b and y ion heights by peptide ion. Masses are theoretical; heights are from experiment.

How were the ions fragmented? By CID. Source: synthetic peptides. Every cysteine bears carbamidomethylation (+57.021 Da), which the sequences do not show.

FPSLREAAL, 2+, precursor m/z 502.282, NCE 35
203.139; I=5 "y2",
245.128; I=17 "b2",
332.160; I=3 "b3",
380.222; I=3 "y7++",
401.216; I=8 "b7++",
428.748; I=100 "y8++",
436.735; I=33 "b8++",
445.245; I=5 "b4",
559.320; I=10 "y5",
601.346; I=4 "b5",
672.404; I=7 "y6",
730.388; I=2 "b6",
759.436; I=51 "y7",
801.425; I=12 "b7",
856.489; I=10 "y8",
872.462; I=38 "b8"

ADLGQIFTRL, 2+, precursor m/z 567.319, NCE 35
187.071; I=1 "b2",
288.203; I=13 "y2",
300.155; I=6 "b3",
357.177; I=5 "b4",
389.251; I=24 "y3",
417.745; I=1 "y7++",
474.287; I=33 "y8++",
485.235; I=24 "b5",
501.772; I=100 "b9++",
531.801; I=5 "y9++",
536.319; I=87 "y4",
598.320; I=30 "b6",
649.403; I=43 "y5",
745.388; I=11 "b7",
777.462; I=16 "y6",
834.483; I=30 "y7",
846.436; I=10 "b8",
947.567; I=5 "y8",
1002.537; I=6 "b9"

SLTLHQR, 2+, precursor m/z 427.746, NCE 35
175.119; I=9 "y1",
201.123; I=19 "b2",
277.164; I=5 "y4++",
302.171; I=20 "b3",
303.178; I=35 "y2",
327.688; I=100 "y5++",
384.230; I=12 "y6++",
415.255; I=4 "b4",
440.236; I=63 "y3",
552.314; I=15 "b5",
553.320; I=40 "y4",
654.368; I=88 "y5",
680.373; I=5 "b6"

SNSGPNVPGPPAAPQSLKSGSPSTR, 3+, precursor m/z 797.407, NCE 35
604.305; I=2 "y6",
656.300; I=5 "b7",
658.352; I=1 "y13++",
819.432; I=2 "y8",
867.960; I=100 "y18++",
917.495; I=3 "y19++",
1023.042; I=2 "y21++"

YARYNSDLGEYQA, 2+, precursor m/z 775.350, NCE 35
218.114; I=1 "y2",
381.177; I=17 "y3",
391.209; I=8 "b3",
510.219; I=2 "y4",
554.272; I=4 "b4",
567.241; I=15 "y5",
585.265; I=11 "b10++",
658.299; I=17 "y11++",
666.796; I=35 "b11++",
668.315; I=18 "b5",
680.325; I=15 "y6",
730.826; I=100 "b12++",
755.347; I=10 "b6",
795.352; I=4 "y7",
870.374; I=24 "b7",
882.384; I=7 "y8",
983.458; I=63 "b8",
996.427; I=3 "y9",
1040.480; I=14 "b9",
1159.490; I=7 "y10",
1169.522; I=83 "b10",
1315.591; I=5 "y11",
1332.585; I=49 "b11"

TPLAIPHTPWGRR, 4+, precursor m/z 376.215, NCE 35
199.108; I=13 "b2",
303.832; I=8 "y7+++",
312.192; I=3 "b3",
331.220; I=3 "y2",
336.190; I=50 "y5++",
365.716; I=32 "b7++",
386.714; I=24 "y6++",
397.556; I=18 "y10+++",
416.240; I=3 "b8++",
435.251; I=92 "y11+++",
455.244; I=16 "y7++",
467.602; I=100 "y12+++",
496.313; I=3 "b5",
503.770; I=89 "y8++",
560.312; I=11 "y9++",
586.317; I=3 "b11++",
595.831; I=29 "y10++",
652.373; I=5 "y11++"

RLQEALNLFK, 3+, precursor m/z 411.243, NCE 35
147.113; I=14 "y1",
199.629; I=11 "b3++",
204.136; I=1 "y3++",
261.158; I=14 "y4++",
264.150; I=25 "b4++",
270.192; I=20 "b2",
294.181; I=24 "y2",
299.669; I=71 "b5++",
317.700; I=34 "y5++",
353.218; I=23 "y6++",
356.211; I=57 "b6++",
398.251; I=22 "b3",
417.740; I=1 "y7++",
469.775; I=47 "b8++",
481.769; I=4 "y8++",
521.308; I=100 "y4",
527.294; I=74 "b4",
543.309; I=41 "b9++",
598.331; I=60 "b5",
634.392; I=98 "y5",
705.429; I=16 "y6",
711.415; I=5 "b6",
825.458; I=4 "b7",
834.472; I=7 "y7",
938.542; I=3 "b8"

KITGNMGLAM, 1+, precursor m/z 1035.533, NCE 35
343.234; I=3 "b3",
514.298; I=4 "b5",
522.241; I=2 "y5",
636.284; I=2 "y6",
645.339; I=20 "b6",
693.306; I=3 "y7",
702.360; I=11 "b7",
794.354; I=12 "y8",
815.444; I=82 "b8",
886.482; I=100 "b9",
907.438; I=7 "y9"

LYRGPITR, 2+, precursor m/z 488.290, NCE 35
175.119; I=42 "y1",
272.166; I=3 "y5++",
276.167; I=8 "y2",
277.155; I=9 "b2",
294.169; I=2 "b5++",
350.217; I=13 "y6++",
389.251; I=2 "y3",
401.235; I=4 "b7++",
431.748; I=12 "y7++",
433.256; I=34 "b3",
543.325; I=100 "y5",
587.330; I=4 "b5",
699.426; I=2 "y6",
700.414; I=40 "b6",
801.462; I=32 "b7"

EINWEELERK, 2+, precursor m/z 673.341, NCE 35
243.134; I=7 "b2",
303.214; I=37 "y2",
357.177; I=8 "b3",
402.217; I=2 "y6++",
432.257; I=17 "y3",
495.256; I=11 "y7++",
543.256; I=21 "b4",
545.341; I=36 "y4",
552.278; I=100 "y8++",
600.288; I=5 "b9++",
608.820; I=38 "y9++",
801.341; I=7 "b6",
803.426; I=72 "y6",
914.425; I=4 "b7",
989.505; I=42 "y7",
1043.468; I=12 "b8",
1103.548; I=38 "y8",
1199.569; I=16 "b9",
1216.632; I=1 "y9"